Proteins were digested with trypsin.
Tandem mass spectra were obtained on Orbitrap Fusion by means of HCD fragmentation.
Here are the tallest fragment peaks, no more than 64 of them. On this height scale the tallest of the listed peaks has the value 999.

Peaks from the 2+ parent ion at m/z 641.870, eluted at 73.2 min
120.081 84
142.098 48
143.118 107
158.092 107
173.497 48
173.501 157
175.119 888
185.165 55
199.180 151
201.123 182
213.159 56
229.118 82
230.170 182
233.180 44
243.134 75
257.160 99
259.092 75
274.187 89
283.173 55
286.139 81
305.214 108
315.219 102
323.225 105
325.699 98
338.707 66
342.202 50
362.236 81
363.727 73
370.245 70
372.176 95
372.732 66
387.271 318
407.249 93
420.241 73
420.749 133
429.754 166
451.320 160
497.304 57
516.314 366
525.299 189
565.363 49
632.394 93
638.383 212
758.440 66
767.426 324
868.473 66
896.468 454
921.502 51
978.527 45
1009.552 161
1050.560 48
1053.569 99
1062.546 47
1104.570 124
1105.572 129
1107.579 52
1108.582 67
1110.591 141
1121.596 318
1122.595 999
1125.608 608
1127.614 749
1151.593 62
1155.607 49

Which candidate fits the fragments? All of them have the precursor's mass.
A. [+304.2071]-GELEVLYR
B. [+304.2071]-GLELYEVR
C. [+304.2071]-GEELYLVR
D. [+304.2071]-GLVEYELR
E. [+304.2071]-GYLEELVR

E fits best. Matched b and y ions by option: 3 for A, 5 for B, 7 for C, 3 for D and 12 for E.

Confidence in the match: 99%
Annotation: 175.12: y1 | 274.19: y2 | 387.27: y3 | 516.31: y4 | 758.44: y6 | 921.50: y7 | 362.24: b1 | 525.30: b2 | 638.38: b3 | 767.43: b4 | 896.47: b5 | 1009.55: b6 | 158.09: y1-NH3 | 257.16: y2-NH3 | 370.25: y3-NH3 | 497.30: a2 | 868.47: a5 | 342.20: internal ELV | 372.18: internal LEE | 305.21: cleaved tag